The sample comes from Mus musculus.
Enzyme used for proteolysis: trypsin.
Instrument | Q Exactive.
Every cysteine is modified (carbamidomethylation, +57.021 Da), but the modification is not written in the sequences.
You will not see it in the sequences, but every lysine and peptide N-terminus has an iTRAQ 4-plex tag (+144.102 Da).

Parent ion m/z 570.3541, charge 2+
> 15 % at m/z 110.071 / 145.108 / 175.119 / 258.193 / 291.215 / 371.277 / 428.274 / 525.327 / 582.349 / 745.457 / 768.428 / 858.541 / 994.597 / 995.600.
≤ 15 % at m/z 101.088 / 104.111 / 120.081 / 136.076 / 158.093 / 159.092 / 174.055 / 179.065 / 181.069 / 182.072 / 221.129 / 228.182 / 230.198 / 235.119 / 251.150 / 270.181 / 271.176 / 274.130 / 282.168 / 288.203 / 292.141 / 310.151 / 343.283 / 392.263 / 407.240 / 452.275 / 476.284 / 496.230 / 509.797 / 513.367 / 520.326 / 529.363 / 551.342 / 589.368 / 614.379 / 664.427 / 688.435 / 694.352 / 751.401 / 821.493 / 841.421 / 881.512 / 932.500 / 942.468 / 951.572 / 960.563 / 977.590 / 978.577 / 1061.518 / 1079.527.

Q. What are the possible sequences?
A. HLGVLSTLR
Certainty: very high, 99%

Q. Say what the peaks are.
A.
| m/z | ion |
|---|---|
| 175.119 | y1 |
| 288.203 | y2 |
| 476.284 | y4 |
| 589.368 | y5 |
| 688.435 | y6 |
| 745.457 | y7 |
| 858.541 | y8 |
| 282.168 | b1 |
| 452.275 | b3 |
| 551.342 | b4 |
| 664.427 | b5 |
| 158.093 | y1-NH3 |
| 271.176 | y2-NH3 |
| 270.181 | int. LGV |
| 110.071 | H immonium |
| 145.108 | intact tag |

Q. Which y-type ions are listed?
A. y1, y2, y4, y5, y6, y7 and y8.

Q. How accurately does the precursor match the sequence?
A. Calculated m/z 570.3545 implies an error of -0.7 ppm.